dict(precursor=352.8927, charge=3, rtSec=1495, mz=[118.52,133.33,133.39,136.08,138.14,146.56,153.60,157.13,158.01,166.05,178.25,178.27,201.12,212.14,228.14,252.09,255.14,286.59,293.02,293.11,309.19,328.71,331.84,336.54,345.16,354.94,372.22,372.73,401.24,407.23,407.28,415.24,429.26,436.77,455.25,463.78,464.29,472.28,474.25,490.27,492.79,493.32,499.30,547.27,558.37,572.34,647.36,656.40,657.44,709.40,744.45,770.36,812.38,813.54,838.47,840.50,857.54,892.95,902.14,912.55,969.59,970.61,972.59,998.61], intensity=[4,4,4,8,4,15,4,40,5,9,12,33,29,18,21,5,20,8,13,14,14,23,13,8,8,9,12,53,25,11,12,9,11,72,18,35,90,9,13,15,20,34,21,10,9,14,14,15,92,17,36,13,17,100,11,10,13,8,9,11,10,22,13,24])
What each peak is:
mz,ion
436.77,y7++
493.32,y8++
401.24,z3
201.12,z3++
656.40,z5
328.71,z5++
372.22,z6++
969.59,z8
558.37,c5
657.44,c6
813.54,c7
464.29,c8++
499.30,y4-NH3
744.45,z6+H
970.61,z8+H
157.13,a2
Candidate: ALLSRVRNK
Est. probability: 99%
Alternatives: none
Monoisotopic mass: 1055.6564 Da
Intensity explained: 50%
Backbone bonds with an ion: 8 of 8
Neutral mass: 1055.656 Da
Order not shown by the fragments: none

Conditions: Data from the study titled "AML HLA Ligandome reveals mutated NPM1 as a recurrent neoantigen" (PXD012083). The sample analysed here came from Homo sapiens. A protease was not used on the sample before the peptides were measured. Fragmentation by EThcD.